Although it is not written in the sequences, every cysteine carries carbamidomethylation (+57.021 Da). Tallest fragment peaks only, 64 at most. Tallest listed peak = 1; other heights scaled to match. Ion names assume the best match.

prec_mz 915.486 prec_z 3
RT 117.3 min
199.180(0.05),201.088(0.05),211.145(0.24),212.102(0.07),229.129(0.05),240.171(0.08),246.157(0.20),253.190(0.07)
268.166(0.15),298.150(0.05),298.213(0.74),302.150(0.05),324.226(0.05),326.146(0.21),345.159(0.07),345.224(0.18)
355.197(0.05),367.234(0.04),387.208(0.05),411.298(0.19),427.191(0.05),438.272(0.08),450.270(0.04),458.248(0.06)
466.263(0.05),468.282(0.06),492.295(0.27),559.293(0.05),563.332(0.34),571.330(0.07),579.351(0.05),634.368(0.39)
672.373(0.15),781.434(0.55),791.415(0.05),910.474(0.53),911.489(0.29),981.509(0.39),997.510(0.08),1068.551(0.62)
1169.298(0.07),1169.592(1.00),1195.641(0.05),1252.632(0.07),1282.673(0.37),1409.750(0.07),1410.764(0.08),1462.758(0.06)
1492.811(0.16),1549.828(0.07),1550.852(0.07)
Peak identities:
y11 1169.592
b3 298.213
y10 1068.551
y7 781.434
y8 910.474
y6 634.368
y9 981.509
y12 1282.673
y5 563.332
y4 492.295
int(PI) 211.145
int(PNN) 326.146
y2 246.157
b4 411.298
y3 345.224
y14 1492.811
b6 672.373
int(GPI) 268.166
b9 997.510
b12 1252.632
int(PN) 212.102
y15 1549.828
b5 571.330
b14 1462.758
int(PTGPII) 579.351
y2-NH3 229.129
int(PTGPI) 466.263
int(TPNN) 427.191
int(AE) 201.088
int(PII) 324.226
int(ILC) 387.208
Rank 1: AIILCTPNNPTGPIITSAEFAAFVAR, near certain, 99%
Modified residues: only the fixed ones
Molecular formula: C124H198N32O36S
Explained intensity: 84%
Cleavages seen: 18 of 25
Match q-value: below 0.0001
Measured neutral mass: 2743.436 Da
Order not shown by the fragments: A1-I3, P7-N9, P10-T11, P13-I14, A25-R26

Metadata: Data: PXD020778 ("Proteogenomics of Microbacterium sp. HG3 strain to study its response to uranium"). Organism of origin: Microbacterium sp. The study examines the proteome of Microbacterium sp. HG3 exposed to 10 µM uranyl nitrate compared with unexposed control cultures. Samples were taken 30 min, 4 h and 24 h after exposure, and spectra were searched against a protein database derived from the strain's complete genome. Experimental condition: strain: HG3. The digestion used trypsin. Acquired on Q Exactive HF.